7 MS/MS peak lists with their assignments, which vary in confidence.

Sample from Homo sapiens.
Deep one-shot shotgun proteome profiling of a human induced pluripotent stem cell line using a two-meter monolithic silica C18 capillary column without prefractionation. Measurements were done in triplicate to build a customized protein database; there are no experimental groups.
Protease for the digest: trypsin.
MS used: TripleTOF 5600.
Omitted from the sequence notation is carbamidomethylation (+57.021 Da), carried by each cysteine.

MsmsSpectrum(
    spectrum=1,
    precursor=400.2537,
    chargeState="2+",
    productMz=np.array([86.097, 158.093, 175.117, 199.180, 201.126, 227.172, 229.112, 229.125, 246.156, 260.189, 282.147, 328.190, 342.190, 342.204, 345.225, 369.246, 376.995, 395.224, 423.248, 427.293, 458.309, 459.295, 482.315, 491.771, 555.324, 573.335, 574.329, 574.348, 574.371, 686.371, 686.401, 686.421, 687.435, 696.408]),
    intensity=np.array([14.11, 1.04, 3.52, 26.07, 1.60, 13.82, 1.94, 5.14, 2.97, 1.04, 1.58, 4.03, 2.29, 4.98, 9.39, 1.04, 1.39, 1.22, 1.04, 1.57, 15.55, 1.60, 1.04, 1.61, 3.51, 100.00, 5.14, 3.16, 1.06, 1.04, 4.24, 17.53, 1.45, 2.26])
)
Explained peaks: 86.10 immonium L/I, 158.09 y1-NH3+, 175.12 y1+, 199.18 a2+, 227.17 b2+, 229.13 y2-NH3+, 246.16 y2+, 342.20 b3+, 345.23 y3+, 458.31 y4+, 555.32 y5-H2O+, 573.34 y5+, 686.42 y6+
First choice: LLDIVAR
Match confidence: 0.99
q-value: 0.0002; Source protein: Heat shock protein 75 kDa, mitochondrial (TRAP1, Q12931); Protein positions: 97-103; Species: Homo sapiens; Neutral mass: 798.493 Da

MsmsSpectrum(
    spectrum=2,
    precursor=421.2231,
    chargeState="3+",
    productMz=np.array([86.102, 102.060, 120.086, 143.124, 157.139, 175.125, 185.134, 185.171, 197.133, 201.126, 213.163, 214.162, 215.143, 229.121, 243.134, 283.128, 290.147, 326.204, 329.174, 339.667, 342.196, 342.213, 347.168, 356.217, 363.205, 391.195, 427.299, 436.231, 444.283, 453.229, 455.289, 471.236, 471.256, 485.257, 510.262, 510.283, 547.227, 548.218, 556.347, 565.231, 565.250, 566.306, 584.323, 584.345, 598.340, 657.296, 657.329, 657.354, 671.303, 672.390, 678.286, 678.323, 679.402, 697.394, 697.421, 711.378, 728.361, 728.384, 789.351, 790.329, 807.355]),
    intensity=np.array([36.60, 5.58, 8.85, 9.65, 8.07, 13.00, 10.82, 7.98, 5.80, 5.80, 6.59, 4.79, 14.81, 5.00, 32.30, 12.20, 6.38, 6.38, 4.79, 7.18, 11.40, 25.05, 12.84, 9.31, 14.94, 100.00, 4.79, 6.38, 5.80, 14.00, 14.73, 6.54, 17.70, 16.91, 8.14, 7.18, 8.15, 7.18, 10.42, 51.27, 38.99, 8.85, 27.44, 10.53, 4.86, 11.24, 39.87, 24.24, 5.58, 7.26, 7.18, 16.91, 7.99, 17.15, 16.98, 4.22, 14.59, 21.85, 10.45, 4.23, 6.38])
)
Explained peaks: 215.14 a2+, 243.13 b2+, 339.67 y5++, 356.22 b3+, 485.26 b4+, 510.26 y8++, 584.32 b5+, 678.32 y5+
First choice: ELLEVM[+15.9949]DQLR
Match confidence: 0.70
Neutral mass: 1260.647 Da

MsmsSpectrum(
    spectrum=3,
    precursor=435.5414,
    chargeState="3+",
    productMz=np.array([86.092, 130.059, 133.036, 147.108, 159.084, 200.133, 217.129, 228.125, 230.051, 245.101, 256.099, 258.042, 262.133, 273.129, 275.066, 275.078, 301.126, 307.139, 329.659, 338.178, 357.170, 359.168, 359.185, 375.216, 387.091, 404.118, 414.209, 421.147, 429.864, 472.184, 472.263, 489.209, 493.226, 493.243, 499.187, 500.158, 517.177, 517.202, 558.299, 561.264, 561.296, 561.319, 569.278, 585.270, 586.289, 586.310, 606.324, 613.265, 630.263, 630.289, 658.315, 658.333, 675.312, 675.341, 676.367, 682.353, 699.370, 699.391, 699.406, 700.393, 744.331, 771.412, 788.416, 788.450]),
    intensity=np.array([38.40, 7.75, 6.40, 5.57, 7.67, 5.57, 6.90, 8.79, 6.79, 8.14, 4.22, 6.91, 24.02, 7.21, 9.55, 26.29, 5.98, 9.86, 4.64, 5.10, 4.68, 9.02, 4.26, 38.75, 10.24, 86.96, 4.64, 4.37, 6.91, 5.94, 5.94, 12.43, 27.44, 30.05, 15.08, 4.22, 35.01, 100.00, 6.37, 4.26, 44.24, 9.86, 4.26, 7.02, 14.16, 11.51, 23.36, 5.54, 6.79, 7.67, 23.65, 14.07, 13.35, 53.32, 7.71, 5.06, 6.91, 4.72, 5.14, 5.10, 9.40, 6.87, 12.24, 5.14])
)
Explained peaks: 262.13 y2+, 273.13 internal NW-CO, 275.08 b2+, 301.13 internal NW, 329.66 y5-NH3++, 338.18 y5++, 357.17 internal NEI, 375.22 y3+, 387.09 b3-NH3+, 404.12 b3+, 414.21 internal INW, 429.86 precursor-NH3+++, 489.21 a4+, 499.19 b4-H2O+, 517.20 b4+, 561.30 y4+, 613.27 b5-NH3+, 630.29 b5+, 658.32 y5-NH3+, 675.34 y5+, 744.33 b6+, 771.41 y6-NH3+, 788.42 y6+
First choice: CNEIINWLDK
Match confidence: 0.99
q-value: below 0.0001; Source protein: Heat shock cognate 71 kDa protein (HSPA8, P11142); Protein positions: 574-583; Species: Homo sapiens; Neutral mass: 1303.602 Da

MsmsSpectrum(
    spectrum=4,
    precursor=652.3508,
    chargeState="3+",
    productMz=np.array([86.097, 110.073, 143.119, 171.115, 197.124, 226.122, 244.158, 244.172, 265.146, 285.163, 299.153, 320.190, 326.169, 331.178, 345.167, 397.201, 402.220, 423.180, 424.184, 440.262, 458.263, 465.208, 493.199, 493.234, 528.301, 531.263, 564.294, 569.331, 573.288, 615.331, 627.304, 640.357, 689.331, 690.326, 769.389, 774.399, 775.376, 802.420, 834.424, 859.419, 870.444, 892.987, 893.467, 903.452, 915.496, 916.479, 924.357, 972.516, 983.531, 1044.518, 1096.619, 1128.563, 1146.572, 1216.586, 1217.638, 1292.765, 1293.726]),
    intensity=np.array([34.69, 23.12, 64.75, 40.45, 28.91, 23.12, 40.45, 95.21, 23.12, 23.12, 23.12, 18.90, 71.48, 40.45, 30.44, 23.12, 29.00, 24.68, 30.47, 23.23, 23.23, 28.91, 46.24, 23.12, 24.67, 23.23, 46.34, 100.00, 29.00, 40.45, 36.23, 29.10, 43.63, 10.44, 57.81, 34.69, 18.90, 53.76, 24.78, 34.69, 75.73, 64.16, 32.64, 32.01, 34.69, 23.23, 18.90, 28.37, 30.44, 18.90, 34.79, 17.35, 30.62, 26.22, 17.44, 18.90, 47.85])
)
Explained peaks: 86.10 immonium L/I, 345.17 b6++, 689.33 b6+, 802.42 b7+, 859.42 b8+, 870.44 y7+, 972.52 b9+, 983.53 y8+, 1096.62 y9+
First choice: MVACRAIGILSRFSAFR
Match confidence: 0.90
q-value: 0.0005; Source protein: Trifunctional enzyme subunit alpha, mitochondrial (HADHA, P40939); Protein positions: 1-17; Species: Homo sapiens; Neutral mass: 1954.031 Da

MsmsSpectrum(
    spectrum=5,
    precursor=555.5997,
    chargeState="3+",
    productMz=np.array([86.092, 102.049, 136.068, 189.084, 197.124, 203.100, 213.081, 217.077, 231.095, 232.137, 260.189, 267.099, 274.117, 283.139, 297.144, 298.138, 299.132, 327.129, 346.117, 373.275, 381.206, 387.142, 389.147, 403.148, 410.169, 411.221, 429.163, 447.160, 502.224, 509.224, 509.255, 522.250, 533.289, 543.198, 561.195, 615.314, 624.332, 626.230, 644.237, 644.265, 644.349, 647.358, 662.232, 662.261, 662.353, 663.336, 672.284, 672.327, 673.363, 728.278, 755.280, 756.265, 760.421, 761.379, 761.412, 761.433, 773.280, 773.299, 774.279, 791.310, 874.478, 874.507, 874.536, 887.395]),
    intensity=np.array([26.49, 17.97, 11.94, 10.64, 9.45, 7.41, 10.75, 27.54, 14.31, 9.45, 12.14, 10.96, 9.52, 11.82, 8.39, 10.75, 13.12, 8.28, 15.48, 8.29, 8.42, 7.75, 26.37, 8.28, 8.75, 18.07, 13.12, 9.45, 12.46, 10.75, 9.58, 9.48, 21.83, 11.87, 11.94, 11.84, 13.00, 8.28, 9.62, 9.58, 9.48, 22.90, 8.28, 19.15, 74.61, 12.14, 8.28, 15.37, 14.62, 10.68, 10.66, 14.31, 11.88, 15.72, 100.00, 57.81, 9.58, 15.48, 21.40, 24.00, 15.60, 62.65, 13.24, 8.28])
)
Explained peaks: 189.08 a2+, 373.28 y3+, 389.15 internal VEC, 429.16 b4-H2O+, 543.20 b5-H2O+, 644.35 y5-H2O+, 662.26 b6+, 662.35 y5+, 761.43 y6+, 773.30 b7-H2O+, 774.28 b7-NH3+, 791.31 b7+, 874.51 y7+
First choice: SEETNTEIVECILK
Match confidence: 0.90
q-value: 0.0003; Source protein: Proliferation marker protein Ki-67 (MKI67, P46013); Protein positions: 893-906; Species: Homo sapiens; Neutral mass: 1663.777 Da

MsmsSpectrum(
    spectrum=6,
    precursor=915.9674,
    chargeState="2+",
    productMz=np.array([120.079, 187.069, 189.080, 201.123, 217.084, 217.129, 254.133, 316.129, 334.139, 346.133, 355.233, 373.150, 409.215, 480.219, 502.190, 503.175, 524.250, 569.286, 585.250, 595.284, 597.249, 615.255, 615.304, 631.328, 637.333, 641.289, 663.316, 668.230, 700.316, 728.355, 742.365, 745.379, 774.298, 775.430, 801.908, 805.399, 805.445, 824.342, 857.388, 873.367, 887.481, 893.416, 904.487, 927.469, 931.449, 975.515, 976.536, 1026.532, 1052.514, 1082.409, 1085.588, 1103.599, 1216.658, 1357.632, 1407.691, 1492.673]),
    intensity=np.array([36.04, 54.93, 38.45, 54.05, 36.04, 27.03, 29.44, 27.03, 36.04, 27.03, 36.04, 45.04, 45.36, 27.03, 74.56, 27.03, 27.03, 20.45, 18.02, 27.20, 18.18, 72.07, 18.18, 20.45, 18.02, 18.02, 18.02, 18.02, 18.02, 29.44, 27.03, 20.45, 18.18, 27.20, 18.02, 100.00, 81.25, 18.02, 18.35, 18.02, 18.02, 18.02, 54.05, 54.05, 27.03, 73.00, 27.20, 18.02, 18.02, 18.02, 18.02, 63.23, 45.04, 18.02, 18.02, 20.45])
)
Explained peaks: 120.08 immonium F, 316.13 b3+, 334.14 internal FGE, 355.23 internal LLQ, 373.15 b4+, 409.22 y3+, 502.19 b5+, 524.25 y4+, 595.28 y5+, 728.36 b7+, 904.49 y8+, 927.47 b9+, 975.52 y9+, 1026.53 b10+, 1085.59 y10-H2O+, 1103.60 y10+, 1216.66 y11+
First choice: [-17.0265]-QGFGELLQAVPLADSFR
Match confidence: 0.99
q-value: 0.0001; Source protein: DNA repair nuclease/redox regulator APEX1 (APEX1, P27695); Protein positions: 238-254; Species: Homo sapiens; Neutral mass: 1829.920 Da

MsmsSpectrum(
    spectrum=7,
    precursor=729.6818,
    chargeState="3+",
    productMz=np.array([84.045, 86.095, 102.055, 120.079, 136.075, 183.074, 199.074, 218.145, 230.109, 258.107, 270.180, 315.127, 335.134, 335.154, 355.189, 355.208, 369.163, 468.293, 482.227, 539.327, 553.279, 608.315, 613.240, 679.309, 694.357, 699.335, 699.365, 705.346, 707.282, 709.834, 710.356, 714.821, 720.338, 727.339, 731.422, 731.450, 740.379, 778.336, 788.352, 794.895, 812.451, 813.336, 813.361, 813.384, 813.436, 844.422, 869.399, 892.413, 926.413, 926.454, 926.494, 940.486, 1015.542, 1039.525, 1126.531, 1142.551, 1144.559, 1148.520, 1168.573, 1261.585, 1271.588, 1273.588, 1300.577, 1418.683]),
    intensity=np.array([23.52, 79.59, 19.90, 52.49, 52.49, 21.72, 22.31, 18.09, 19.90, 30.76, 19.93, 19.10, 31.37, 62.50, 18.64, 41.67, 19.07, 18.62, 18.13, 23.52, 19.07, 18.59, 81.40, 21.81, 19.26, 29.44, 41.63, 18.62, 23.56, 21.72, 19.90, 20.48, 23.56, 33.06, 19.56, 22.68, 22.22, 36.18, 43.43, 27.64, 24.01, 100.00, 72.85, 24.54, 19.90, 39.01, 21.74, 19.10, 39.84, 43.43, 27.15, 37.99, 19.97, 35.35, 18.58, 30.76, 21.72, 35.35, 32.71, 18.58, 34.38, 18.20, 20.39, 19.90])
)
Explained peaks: 84.05 immonium E-H2O, 86.10 immonium L/I, 102.06 immonium E, 136.08 immonium Y, 183.07 b2-NH3+, 315.13 b3+, 335.15 y2+, 613.24 y4+, 705.35 y11++, 778.34 b8+, 813.36 y6+, 926.45 y7+, 1039.53 y8+, 1148.52 b11+, 1168.57 y9+, 1261.59 b12+
First choice: AQDSAAYAIQELLSIYDCR
Match confidence: 0.90
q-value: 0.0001; Source protein: Serine/threonine-protein kinase ATR (ATR, Q13535); Protein positions: 1413-1431; Species: Homo sapiens; Neutral mass: 2186.024 Da